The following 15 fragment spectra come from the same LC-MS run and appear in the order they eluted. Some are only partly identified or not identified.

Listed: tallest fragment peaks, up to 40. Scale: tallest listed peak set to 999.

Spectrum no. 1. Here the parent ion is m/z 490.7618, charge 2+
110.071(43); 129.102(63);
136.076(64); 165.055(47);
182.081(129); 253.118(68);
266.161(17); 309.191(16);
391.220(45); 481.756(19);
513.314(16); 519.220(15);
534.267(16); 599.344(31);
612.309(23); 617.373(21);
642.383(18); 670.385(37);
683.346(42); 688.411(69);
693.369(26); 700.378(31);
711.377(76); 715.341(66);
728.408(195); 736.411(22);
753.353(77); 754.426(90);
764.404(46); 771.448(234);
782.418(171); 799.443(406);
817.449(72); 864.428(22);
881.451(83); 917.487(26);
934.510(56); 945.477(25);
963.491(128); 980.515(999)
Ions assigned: y_1 +Y = 182.081, y_2 +A = 253.118, y_6 = 753.353, y_7 +K = 881.451, b_4 = 513.314, b_6 +SQ = 728.408, b_7 +A = 799.443, y_7-NH3 = 864.428, b_6-NH3 = 711.377, b_7-NH3 = 782.418, b_7-H2O²⁺ = 391.220, a_7 = 771.448, p-H2O²⁺ = 481.756, p = 980.515, immonium Y = 136.076
Proposed sequence: VKRESQAY
ID confidence: 99%

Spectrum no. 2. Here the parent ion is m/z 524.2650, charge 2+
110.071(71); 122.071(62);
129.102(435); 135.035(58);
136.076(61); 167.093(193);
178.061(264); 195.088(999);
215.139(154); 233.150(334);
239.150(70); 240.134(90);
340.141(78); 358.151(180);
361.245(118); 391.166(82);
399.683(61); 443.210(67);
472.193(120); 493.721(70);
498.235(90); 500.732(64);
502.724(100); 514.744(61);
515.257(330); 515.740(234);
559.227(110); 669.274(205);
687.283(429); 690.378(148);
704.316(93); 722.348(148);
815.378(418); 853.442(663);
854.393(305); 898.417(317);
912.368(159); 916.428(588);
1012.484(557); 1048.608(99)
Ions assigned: y_2 +TL = 233.150, y_3 +K = 361.245, y_6 +NSQ = 690.378, y_7 +Y = 853.442, b_2 +GH = 195.088, b_3 +Y = 358.151, b_4 +N = 472.193, b_5 +S = 559.227, b_6 +Q = 687.283, b_7 +K = 815.378, b_8 +T = 916.428, y_2-H2O = 215.139, b_3-H2O = 340.141, b_6-H2O = 669.274, b_7-NH3²⁺ = 399.683, b_8-H2O = 898.417, a_2 = 167.093, p-H2O²⁺ = 515.257, immonium H = 110.071, immonium Y = 136.076
Proposed sequence: GHYNSQKTL
ID confidence: 99%

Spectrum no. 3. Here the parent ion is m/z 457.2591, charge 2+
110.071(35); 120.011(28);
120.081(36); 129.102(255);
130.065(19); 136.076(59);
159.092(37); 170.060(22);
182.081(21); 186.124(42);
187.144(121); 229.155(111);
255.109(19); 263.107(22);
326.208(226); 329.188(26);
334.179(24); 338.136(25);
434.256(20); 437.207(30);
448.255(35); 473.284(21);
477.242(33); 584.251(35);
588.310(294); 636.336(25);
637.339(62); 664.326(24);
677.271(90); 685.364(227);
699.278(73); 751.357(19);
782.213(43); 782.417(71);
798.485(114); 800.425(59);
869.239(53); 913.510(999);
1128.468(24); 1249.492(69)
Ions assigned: y_2 +PL = 229.155, y_3 +P = 326.208, y_7 = 798.485, b_5 = 588.310, b_6 +P = 685.364, b_7 +P = 782.417, b_2-NH3 = 255.109, b_6-H2O²⁺ = 334.179, p-H2O²⁺ = 448.255, p = 913.510, internal RSTK = 473.284
Proposed sequence: DRSTKPPL
ID confidence: 50%
Lower-ranked matches: SERSKPPL - 45%
More than one peptide fits the precursor and some of the fragments.

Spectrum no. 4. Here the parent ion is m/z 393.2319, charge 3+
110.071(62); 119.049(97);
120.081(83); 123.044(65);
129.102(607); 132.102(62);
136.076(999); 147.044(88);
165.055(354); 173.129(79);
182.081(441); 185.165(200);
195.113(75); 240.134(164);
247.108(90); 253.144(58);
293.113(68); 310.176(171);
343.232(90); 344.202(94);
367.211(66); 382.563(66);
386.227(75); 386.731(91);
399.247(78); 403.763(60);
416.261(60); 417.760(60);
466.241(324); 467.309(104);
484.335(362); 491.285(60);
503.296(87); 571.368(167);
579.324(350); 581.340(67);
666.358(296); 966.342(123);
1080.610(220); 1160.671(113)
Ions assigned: y_1 +Y = 182.081, y_3 +QR = 466.241, y_4 +I = 579.324, y_5 +S = 666.358, b_3 +RKN = 399.247, immonium Y = 136.076
Proposed sequence: RKNLSIQRY
ID confidence: 98%

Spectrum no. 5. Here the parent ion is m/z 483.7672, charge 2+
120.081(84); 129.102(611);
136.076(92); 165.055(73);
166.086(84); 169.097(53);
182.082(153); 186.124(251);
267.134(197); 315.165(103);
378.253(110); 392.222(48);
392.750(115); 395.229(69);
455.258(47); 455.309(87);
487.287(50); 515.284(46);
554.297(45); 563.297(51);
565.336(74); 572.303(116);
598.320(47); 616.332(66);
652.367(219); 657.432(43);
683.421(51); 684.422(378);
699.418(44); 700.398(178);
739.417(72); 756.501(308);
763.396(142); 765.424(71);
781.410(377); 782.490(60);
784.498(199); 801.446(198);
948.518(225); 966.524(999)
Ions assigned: y_1 +F = 166.086, y_2 +T = 267.134, y_3 +K = 395.229, y_5 +GL = 565.336, y_6 +S = 652.367, y_7 +E = 781.410, y_8²⁺ +K = 455.258, b_2 +GK = 186.124, b_3 +E = 315.165, b_6 +SGL = 572.303, b_7 +K = 700.398, b_8 +T = 801.446, y_7-H2O = 763.396, b_2-NH3 = 169.097, b_6-H2O = 554.297, b_8-H2O²⁺ = 392.222, p = 966.524, immonium F = 120.081
Proposed sequence: GKESGLKTF
ID confidence: 99%

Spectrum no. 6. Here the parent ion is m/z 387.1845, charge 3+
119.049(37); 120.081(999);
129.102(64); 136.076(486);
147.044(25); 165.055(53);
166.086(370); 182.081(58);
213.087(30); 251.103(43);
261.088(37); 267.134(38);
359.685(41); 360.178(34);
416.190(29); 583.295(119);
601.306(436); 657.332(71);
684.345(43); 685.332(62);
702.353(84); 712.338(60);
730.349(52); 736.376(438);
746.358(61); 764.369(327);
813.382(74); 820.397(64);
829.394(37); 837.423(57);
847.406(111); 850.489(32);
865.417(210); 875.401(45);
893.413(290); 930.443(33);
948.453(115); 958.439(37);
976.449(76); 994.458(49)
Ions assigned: y_1 +F = 166.086, y_2 +T = 267.134, b_6 = 601.306, b_7 +Y = 764.369, b_8 +E = 893.413, b_9 +T = 994.458, b_6-H2O = 583.295, b_7-H2O = 746.358, b_8-H2O = 875.401, b_9-H2O = 976.449, a_7 = 736.376, a_8 = 865.417, internal RGSD = 416.190, immonium F = 120.081, immonium Y = 136.076
Proposed sequence: GKRGSDYETF
ID confidence: 90%

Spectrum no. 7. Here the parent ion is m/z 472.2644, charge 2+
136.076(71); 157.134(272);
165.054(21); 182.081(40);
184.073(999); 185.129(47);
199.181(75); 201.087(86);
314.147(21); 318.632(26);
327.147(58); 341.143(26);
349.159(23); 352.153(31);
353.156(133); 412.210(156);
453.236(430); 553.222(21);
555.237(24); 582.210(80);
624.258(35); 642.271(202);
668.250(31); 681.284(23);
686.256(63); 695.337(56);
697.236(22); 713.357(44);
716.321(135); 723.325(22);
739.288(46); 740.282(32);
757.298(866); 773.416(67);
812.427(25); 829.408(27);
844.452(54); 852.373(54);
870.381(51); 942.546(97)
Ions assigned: y_7 = 773.416, y_8 +A = 844.452, b_7 = 713.357, b_8 +V = 812.427, b_7-H2O = 695.337
Proposed sequence: VAEERGAVL
ID confidence: 85%
Lower-ranked matches: something unlisted - 15%

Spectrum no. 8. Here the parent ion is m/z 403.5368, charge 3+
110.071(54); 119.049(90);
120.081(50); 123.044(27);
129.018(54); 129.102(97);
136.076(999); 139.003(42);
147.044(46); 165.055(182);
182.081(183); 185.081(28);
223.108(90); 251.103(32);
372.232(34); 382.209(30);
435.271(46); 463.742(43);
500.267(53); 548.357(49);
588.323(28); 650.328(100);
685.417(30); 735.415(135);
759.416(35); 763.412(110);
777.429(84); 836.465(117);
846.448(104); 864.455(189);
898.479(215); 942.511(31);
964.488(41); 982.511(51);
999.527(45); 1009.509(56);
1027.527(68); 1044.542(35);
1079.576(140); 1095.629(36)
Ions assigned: y_1 +Y = 182.081, b_2 +YS = 251.103, b_5 +KDR = 650.328, b_6 +I = 763.412, b_6²⁺ = 382.209, b_7²⁺ +Y = 463.742, b_8 +T = 1027.527, b_8-H2O = 1009.509, a_2 = 223.108, a_6 = 735.415, a_8 = 999.527, immonium Y = 136.076
Proposed sequence: YSKDRIYTY
ID confidence: 98%

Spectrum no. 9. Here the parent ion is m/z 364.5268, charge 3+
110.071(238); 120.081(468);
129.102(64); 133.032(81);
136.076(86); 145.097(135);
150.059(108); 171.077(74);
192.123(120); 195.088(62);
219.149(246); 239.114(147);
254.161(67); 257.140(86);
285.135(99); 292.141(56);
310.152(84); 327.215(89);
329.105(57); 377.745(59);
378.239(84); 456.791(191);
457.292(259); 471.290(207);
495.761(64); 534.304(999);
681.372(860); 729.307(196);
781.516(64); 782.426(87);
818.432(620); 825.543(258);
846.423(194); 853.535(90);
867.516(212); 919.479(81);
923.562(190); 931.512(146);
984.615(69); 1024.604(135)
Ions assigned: y_4 = 534.304, y_5 +F = 681.372, y_6 +H = 818.432, y_7 +T = 919.479, y_8²⁺ +A = 495.761, a_2 = 145.097, internal TH = 239.114, internal PR = 254.161, internal HF-CO = 257.140, internal HF = 285.135, internal ATH-H2O = 292.141, internal ATH = 310.152, immonium H = 110.071, immonium F = 120.081, immonium Y = 136.076
Proposed sequence: TATHFPRVY
ID confidence: 99%

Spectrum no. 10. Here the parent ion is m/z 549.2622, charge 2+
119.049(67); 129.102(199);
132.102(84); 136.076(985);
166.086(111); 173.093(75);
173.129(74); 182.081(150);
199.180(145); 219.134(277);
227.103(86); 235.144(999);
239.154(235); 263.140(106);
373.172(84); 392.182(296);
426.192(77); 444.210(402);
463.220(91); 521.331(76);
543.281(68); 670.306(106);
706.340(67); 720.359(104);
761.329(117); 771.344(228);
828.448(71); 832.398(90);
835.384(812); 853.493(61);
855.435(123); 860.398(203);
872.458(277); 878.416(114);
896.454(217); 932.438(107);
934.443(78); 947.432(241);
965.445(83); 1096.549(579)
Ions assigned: y_1 +F = 166.086, y_3 +PE = 392.182, y_4 +A = 463.220, y_6 +EK = 720.359, y_7 +D = 835.384, b_2 +YV = 263.140, b_6 = 706.340, b_8 +PE = 932.438, a_2 = 235.144, internal PE = 227.103, internal DEK = 373.172, internal DEKA = 444.210, immonium Y = 136.076
Proposed sequence: YVDEKAPEF
ID confidence: 99%

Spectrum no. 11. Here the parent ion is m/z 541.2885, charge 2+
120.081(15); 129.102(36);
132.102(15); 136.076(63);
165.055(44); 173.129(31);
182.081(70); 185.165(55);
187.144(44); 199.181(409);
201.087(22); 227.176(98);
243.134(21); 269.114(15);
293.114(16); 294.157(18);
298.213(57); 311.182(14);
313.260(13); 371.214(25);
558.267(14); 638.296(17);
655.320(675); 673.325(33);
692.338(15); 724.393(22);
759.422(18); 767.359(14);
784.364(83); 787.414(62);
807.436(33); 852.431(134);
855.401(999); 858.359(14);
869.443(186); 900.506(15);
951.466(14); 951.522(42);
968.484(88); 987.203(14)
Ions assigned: y_1 +Y = 182.081, y_4 +GRY = 558.267, y_5 +P = 655.320, y_6 +E = 784.364, y_7 +A = 855.401, y_8 +I = 968.484, b_2 +II = 227.176, b_3 +A = 298.213, y_5-NH3 = 638.296, y_8-NH3 = 951.466, a_2 = 199.181, internal AE = 201.087, internal PGR = 311.182, immonium Y = 136.076
Proposed sequence: IIAEPGRYY
ID confidence: 99%

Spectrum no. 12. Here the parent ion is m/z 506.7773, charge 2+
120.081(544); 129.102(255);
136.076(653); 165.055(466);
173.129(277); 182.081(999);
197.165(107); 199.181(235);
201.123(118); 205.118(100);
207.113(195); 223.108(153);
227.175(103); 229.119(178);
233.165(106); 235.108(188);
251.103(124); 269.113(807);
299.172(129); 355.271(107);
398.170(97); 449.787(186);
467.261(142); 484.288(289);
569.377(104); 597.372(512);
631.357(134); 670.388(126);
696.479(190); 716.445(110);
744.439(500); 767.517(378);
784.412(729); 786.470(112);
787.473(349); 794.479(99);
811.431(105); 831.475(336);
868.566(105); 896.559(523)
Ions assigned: y_1 +Y = 182.081, y_2 +S = 269.113, b_5 = 484.288, b_6 +I = 597.372, b_7 +F = 744.439, b_8 +S = 831.475, y_2-H2O = 251.103, y_3-H2O = 398.170, b_5-NH3 = 467.261, a_6 = 569.377, a_7 = 716.445, internal FS-CO = 207.113, internal FS = 235.108, internal ANI = 299.172, immonium F = 120.081, immonium Y = 136.076
Proposed sequence: GKANIIFSY
ID confidence: 99%
Probably co-isolated: LLTRVIAEV, charge 2, m/z 507.32; its peaks: b_2 = 227.175, b_6 = 696.479, b_7 = 767.517, y_7 = 787.473, b_8 = 896.559

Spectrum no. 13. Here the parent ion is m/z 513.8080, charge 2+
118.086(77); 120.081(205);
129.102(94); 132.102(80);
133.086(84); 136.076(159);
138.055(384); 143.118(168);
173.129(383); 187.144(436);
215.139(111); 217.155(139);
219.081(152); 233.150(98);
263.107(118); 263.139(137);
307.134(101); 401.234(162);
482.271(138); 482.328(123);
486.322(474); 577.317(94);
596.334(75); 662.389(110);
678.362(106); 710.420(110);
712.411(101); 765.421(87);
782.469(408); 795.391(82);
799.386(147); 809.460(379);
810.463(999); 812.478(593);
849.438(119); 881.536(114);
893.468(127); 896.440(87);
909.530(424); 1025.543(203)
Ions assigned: y_1 +V = 118.086, y_2 +V = 217.155, y_7 = 812.478, b_2 +TL = 215.139, b_7 = 810.463, b_8 +V = 909.530, b_5-H2O = 596.334, a_2 = 187.144, a_7 = 782.469, a_8 = 881.536
Proposed sequence: TLWRGPVVV
ID confidence: 90%

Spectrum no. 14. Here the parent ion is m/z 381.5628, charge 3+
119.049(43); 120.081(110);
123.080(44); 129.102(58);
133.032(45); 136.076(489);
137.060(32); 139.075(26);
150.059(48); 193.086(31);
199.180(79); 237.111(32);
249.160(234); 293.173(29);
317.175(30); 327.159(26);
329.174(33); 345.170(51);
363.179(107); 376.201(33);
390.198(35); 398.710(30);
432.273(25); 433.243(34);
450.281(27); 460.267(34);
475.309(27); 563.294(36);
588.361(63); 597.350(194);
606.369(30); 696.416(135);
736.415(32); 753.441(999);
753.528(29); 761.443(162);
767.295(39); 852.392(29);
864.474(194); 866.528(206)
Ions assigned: y_3 +RKF = 450.281, y_4 +F = 597.350, y_5 +V = 696.416, y_6 +G = 753.441, y_7 +I = 866.528, y_3-H2O = 432.273, y_6-NH3 = 736.415, a_2 = 249.160, internal GVFR = 460.267, immonium F = 120.081, immonium Y = 136.076
Proposed sequence: YIIGVFRKF
ID confidence: 99%

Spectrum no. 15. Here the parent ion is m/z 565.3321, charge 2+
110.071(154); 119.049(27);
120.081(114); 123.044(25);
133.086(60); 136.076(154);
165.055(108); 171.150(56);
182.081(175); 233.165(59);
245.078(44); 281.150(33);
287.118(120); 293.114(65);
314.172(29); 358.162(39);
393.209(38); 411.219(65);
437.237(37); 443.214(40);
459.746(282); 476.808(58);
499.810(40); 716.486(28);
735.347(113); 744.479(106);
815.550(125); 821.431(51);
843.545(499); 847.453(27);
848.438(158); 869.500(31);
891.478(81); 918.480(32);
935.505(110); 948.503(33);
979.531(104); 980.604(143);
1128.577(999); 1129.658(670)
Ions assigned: y_2 +HM = 287.118, y_7 = 869.500, b_6 = 744.479, b_7 +V = 843.545, b_8 +H = 980.604, a_2 = 233.165, a_6 = 716.486, a_7 = 815.550, p = 1129.658, immonium H = 110.071, immonium F = 120.081
Proposed sequence: FLTRLLVHM
ID confidence: 98%

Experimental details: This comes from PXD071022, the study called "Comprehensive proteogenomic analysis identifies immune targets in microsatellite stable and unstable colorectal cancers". The analysed material came from Homo sapiens. Experimental condition: material: primary tumor tissue (colon); clinical group: colorectal adenocarcinoma; extract: HLA class I peptides (W6/32 immunoprecipitation). Prep note: protease digestion skipped. Data were collected on Orbitrap Ascend.